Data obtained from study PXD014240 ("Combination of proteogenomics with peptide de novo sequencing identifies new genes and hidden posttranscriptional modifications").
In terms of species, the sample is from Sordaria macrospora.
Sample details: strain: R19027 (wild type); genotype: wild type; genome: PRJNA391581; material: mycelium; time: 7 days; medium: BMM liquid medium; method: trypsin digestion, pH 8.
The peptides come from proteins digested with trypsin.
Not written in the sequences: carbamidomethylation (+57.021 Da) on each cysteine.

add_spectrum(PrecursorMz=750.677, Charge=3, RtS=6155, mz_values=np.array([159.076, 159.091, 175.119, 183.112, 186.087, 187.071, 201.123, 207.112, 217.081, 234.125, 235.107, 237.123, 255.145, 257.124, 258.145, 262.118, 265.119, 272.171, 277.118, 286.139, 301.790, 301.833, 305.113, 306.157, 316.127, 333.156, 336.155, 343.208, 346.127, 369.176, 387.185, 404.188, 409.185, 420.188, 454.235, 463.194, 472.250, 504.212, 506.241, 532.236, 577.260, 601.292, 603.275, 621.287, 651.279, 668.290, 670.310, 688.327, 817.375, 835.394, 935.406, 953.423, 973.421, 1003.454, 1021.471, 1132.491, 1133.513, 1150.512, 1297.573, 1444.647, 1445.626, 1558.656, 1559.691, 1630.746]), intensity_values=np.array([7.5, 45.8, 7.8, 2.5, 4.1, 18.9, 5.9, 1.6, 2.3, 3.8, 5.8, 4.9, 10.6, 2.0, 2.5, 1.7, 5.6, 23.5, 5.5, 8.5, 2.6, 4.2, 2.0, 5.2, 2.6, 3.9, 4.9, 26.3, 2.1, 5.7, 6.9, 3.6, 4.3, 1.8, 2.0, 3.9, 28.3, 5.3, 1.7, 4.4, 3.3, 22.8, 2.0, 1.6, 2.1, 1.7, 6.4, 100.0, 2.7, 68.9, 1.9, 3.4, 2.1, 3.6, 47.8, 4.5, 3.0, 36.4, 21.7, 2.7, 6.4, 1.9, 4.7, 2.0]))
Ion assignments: 159.08 = a2 | 159.09 = imm(W) | 175.12 = y1 | 183.11 = int VT-18 | 186.09 = int AN | 187.07 = b2 | 201.12 = int VT | 207.11 = int YA-28 | 217.08 = int SE | 234.13 = int NF-28 | 235.11 = int YA | 237.12 = int TY-28 | 255.15 = y2-17 | 257.12 = int AAN | 258.15 = a3 | 262.12 = int NF | 265.12 = int TY | 272.17 = y2 | 277.12 = int FE | 286.14 = b3 | 316.13 = int EW | 333.16 = int ANF | 336.16 = y6-17^2 | 343.21 = y3 | 369.18 = b4-18 | 387.19 = b4 | 409.19 = int NFF | 420.19 = int YAAN | 454.24 = y4-18 | 463.19 = int FEW | 472.25 = y4 | 532.24 = b5-18 | 601.29 = y5 | 603.28 = b6-18 | 621.29 = b6 | 670.31 = y6-18 | 688.33 = y6 | 817.38 = y7-18 | 835.39 = y7 | 1003.45 = y8-18 | 1021.47 = y8 | 1150.51 = y9 | 1297.57 = y10 | 1444.65 = y11
Proposed sequence: GEVTYAANFFEWFSEEAPR, probability 99%
Modifications: none | Chemical formula: C105H140N24O32 | Calculated monoisotopic mass: 2249.0065 Da | Bond coverage: 15 of 18 | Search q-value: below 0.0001 | From protein: Succinate-semialdehyde dehydrogenase (SMACR_00212, A0A8S9A7Z7) | Location: 151-169 | Species: Sordaria macrospora